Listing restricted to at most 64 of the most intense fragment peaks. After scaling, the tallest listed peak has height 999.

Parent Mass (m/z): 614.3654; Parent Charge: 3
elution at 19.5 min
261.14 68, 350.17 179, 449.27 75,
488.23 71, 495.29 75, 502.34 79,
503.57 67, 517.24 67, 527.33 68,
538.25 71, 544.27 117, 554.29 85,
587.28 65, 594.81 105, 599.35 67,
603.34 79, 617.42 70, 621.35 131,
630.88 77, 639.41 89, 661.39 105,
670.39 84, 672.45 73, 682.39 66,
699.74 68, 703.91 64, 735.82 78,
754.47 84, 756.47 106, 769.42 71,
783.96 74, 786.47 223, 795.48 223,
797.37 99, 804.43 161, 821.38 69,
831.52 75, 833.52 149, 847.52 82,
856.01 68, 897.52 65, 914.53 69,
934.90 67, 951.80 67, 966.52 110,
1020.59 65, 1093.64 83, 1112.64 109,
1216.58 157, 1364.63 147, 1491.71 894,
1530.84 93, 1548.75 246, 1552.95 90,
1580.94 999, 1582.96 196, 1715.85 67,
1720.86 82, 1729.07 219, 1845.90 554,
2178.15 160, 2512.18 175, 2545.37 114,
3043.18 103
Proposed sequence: IFLKIGPASQGLQKVLE
Match confidence: 90%
Elemental formula: C86H145N21O23 | Precursor mass error: -4.3 ppm | Matched intensity: 24% | Protein match: Carbonic anhydrase 2 (Ca2, P00920) | Species: Mus musculus | Residues whose order the peaks leave open: I1-K4, I5-G6, P7-S9, L12-V15
Ion assignments:
1580.94 → b(15)
786.47 → y(7)
1112.64 → b(11)
1552.95 → a(15)
554.29 → internal PASQGL
670.39 → y(13)++
847.52 → b(16)++
502.34 → b(4)
672.45 → b(6)
914.53 → y(8)
856.01 → y(16)-NH3++
261.14 → y(2)
599.35 → y(5)-NH3

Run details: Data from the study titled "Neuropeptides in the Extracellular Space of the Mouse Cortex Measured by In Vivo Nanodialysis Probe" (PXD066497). The sample analysed here came from Mus musculus. Prep note: protease digestion skipped. The spectra were recorded on timsTOF Pro.